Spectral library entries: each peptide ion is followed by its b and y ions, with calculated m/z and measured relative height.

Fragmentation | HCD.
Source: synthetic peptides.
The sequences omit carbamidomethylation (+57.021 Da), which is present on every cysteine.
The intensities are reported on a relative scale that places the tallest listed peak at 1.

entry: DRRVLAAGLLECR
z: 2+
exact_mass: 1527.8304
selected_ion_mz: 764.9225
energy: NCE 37
mz: [175.119, 272.135, 335.150, 464.192, 476.788, 577.276, 597.851, 629.358, 677.867, 707.409, 818.419, 889.456, 1002.540, 1101.609, 1257.710]
h: [0.38, 0.05, 0.46, 0.02, 0.02, 0.02, 0.07, 0.27, 0.17, 1.00, 0.07, 0.08, 0.11, 0.16, 0.04]
assignment: ["y1", "b2", "y2", "y3", "b9++", "y4", "b11++", "y11++", "b12++", "y12++", "y7", "y8", "y9", "y10", "y11"]

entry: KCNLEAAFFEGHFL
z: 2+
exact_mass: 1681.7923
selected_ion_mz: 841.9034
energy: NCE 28
mz: [279.170, 289.133, 403.176, 416.229, 467.726, 473.251, 516.260, 584.277, 602.293, 634.292, 645.302, 702.822, 716.340, 749.362, 776.356, 777.856, 787.377, 896.430, 934.445, 967.467, 1038.504, 1081.514, 1167.547, 1210.556, 1267.578, 1280.631, 1394.674, 1404.636, 1554.705]
h: [0.10, 0.15, 0.05, 0.18, 0.01, 0.23, 0.09, 0.03, 0.15, 0.01, 0.15, 1.00, 0.13, 0.19, 0.61, 0.05, 0.19, 0.22, 0.16, 0.18, 0.22, 0.09, 0.18, 0.11, 0.23, 0.06, 0.09, 0.03, 0.03]
assignment: ["y2", "b2", "b3", "y3", "b8++", "y4", "b4", "y10++", "y5", "b11++", "b5", "b12++", "b6", "y6", "b13++", "y13++", "b7", "y7", "b8", "y8", "y9", "b9", "y10", "b10", "b11", "y11", "y12", "b12", "y13"]

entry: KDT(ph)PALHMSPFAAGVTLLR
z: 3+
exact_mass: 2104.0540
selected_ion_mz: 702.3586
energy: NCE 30
mz: [175.119, 244.129, 401.287, 422.192, 425.143, 487.712, 502.335, 522.814, 531.228, 579.754, 601.403, 653.289, 658.425, 688.807, 700.379, 706.317, 724.326, 729.462, 752.836, 800.499, 802.371, 840.966, 843.376, 947.567, 974.417, 1044.620, 1131.652, 1262.693]
h: [0.09, 0.15, 0.04, 0.67, 0.38, 0.23, 0.22, 0.62, 0.60, 0.11, 0.11, 0.25, 0.67, 0.25, 0.20, 0.22, 0.11, 0.78, 0.06, 0.64, 0.06, 0.70, 0.17, 0.32, 0.12, 1.00, 0.55, 0.20]
assignment: ["y1", "b2", "y3", "b7++", "b3", "b8++", "y4", "y10++", "b9++", "b10++", "y5", "b11++", "y6", "b12++", "y13++", "b6", "b13++", "y7", "b14++", "y8", "b15++", "y16++", "b7", "y9", "b8", "y10", "y11", "y12"]

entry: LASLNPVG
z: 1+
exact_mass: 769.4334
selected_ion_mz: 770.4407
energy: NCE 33
mz: [175.108, 185.128, 272.160, 385.245, 386.203, 499.287, 596.340, 695.409]
h: [0.04, 0.11, 1.00, 0.04, 0.39, 0.20, 0.05, 0.03]
assignment: ["y2", "b2", "y3", "b4", "y4", "y5", "b6", "b7"]

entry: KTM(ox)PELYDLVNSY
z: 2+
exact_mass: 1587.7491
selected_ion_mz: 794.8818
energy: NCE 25
mz: [182.081, 230.150, 269.113, 377.185, 383.156, 482.225, 497.731, 554.273, 595.309, 603.281, 603.807, 660.829, 704.345, 710.336, 716.365, 873.399, 879.428, 986.483, 994.455, 1107.539, 1206.608, 1212.578, 1320.650, 1407.682]
h: [0.22, 0.02, 0.83, 0.32, 0.71, 0.12, 0.18, 0.38, 0.05, 0.10, 0.35, 0.20, 0.82, 0.04, 0.26, 0.05, 0.26, 0.03, 0.47, 0.75, 1.00, 0.08, 0.25, 0.03]
assignment: ["y1", "b2", "y2", "b3", "y3", "y4", "b8++", "b9++", "y5", "b5", "b10++", "b11++", "b12++", "y6", "b6", "y7", "b7", "y8", "b8", "b9", "b10", "y10", "b11", "b12"]

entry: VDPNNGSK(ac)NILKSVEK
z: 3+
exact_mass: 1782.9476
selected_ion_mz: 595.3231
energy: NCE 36
mz: [147.113, 215.103, 276.155, 375.224, 462.256, 465.785, 550.837, 590.351, 594.353, 622.864, 679.886, 703.435, 736.907, 785.433, 816.519, 930.562, 1100.667, 1187.699, 1244.721, 1358.764]
h: [0.71, 0.47, 0.40, 0.23, 0.97, 0.05, 0.07, 0.85, 0.23, 0.55, 0.56, 1.00, 0.80, 0.74, 0.25, 0.47, 0.17, 0.18, 0.21, 0.16]
assignment: ["y1", "b2", "y2", "y3", "y4", "y8++", "y9++", "y5", "y10++", "y11++", "y12++", "y6", "y13++", "y14++", "y7", "y8", "y9", "y10", "y11", "y12"]

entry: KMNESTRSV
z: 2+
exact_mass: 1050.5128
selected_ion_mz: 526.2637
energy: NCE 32
mz: [205.118, 260.143, 374.186, 424.208, 462.267, 503.228, 549.299, 678.342, 792.385, 923.425]
h: [0.05, 0.07, 0.06, 0.05, 0.05, 0.04, 0.19, 0.16, 0.97, 1.00]
assignment: ["y2", "b2", "b3", "b7++", "y4", "b4", "y5", "y6", "y7", "y8"]

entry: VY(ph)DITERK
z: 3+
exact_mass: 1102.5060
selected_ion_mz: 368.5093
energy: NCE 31
mz: [147.113, 152.111, 267.156, 303.214, 323.698, 343.105, 381.211, 432.257, 458.132, 502.726, 533.304, 571.216, 646.388, 761.415]
h: [0.07, 0.08, 0.10, 0.23, 0.11, 0.27, 0.11, 0.43, 0.76, 0.31, 1.00, 0.03, 0.23, 0.14]
assignment: ["y1", "y2++", "y4++", "y2", "y5++", "b2", "y6++", "y3", "b3", "y7++", "y4", "b4", "y5", "y6"]

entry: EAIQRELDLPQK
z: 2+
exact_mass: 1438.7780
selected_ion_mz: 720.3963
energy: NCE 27
mz: [147.113, 201.087, 275.171, 314.171, 372.224, 478.246, 485.308, 534.788, 583.314, 598.331, 600.335, 620.356, 647.344, 655.875, 713.419, 727.373, 840.457, 842.462, 955.484, 998.563, 1068.568, 1126.621, 1293.680]
h: [0.10, 0.03, 0.04, 0.01, 0.63, 0.04, 0.88, 0.03, 0.02, 0.02, 0.04, 0.03, 0.01, 0.08, 0.02, 0.03, 0.05, 0.02, 1.00, 0.02, 0.60, 0.02, 0.11]
assignment: ["y1", "b2", "y2", "b3", "y3", "b8++", "y4", "b9++", "b10++", "b5", "y5", "y10++", "b11++", "y11++", "y6", "b6", "b7", "y7", "b8", "y8", "b9", "y9", "b11"]

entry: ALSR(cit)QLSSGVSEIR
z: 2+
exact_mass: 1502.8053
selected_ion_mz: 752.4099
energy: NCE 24
mz: [175.119, 185.128, 272.160, 288.203, 417.246, 429.246, 504.278, 538.291, 557.304, 603.346, 608.812, 616.833, 660.367, 670.388, 716.891, 747.400, 757.420, 834.432, 844.452, 947.516, 1000.542, 1075.574, 1087.574, 1216.617, 1232.659, 1319.691, 1329.701]
h: [0.16, 0.12, 0.11, 0.18, 0.08, 0.13, 0.43, 0.02, 0.16, 0.06, 0.02, 0.15, 0.84, 0.17, 0.06, 0.53, 0.07, 1.00, 0.02, 0.60, 0.08, 0.51, 0.02, 0.06, 0.02, 0.06, 0.04]
assignment: ["y1", "b2", "b3", "y2", "y3", "b4", "y4", "y10++", "b5", "y5", "b12++", "y11++", "y6", "b6", "y13++", "y7", "b7", "y8", "b8", "y9", "b10", "y10", "b11", "b12", "y11", "y12", "b13"]

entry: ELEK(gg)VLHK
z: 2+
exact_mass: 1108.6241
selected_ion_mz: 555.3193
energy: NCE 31
mz: [147.113, 243.134, 284.172, 369.735, 397.256, 434.256, 482.267, 490.798, 496.324, 738.462, 867.505, 963.526, 980.589]
h: [0.60, 0.32, 0.92, 0.17, 0.58, 0.34, 0.10, 0.28, 0.53, 0.65, 1.00, 0.31, 0.07]
assignment: ["y1", "b2", "y2", "y5++", "y3", "y6++", "b7++", "y7++", "y4", "y5", "y6", "b7", "y7"]

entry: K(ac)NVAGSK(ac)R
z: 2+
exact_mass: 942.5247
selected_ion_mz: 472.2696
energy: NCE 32
mz: [175.119, 228.134, 285.156, 300.161, 345.224, 384.224, 432.257, 455.261, 489.278, 560.315, 659.383, 773.426]
h: [0.14, 0.03, 0.66, 0.04, 0.04, 0.40, 0.06, 0.10, 0.61, 1.00, 0.65, 0.33]
assignment: ["y1", "b4++", "b2", "b6++", "y2", "b3", "y3", "b4", "y4", "y5", "y6", "y7"]

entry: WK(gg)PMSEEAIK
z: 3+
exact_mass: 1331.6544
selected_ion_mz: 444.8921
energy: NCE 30
mz: [147.113, 260.197, 331.234, 338.679, 404.199, 429.224, 452.726, 460.277, 526.277, 573.795, 589.319, 657.318, 676.351, 744.350, 807.392, 873.392, 904.444]
h: [0.45, 0.21, 0.24, 0.03, 0.02, 0.26, 0.39, 0.46, 0.03, 0.04, 0.36, 0.09, 1.00, 0.04, 0.24, 0.03, 0.24]
assignment: ["y1", "y2", "y3", "y6++", "y7++", "b2", "y8++", "y4", "b3", "y9++", "y5", "b4", "y6", "b5", "y7", "b6", "y8"]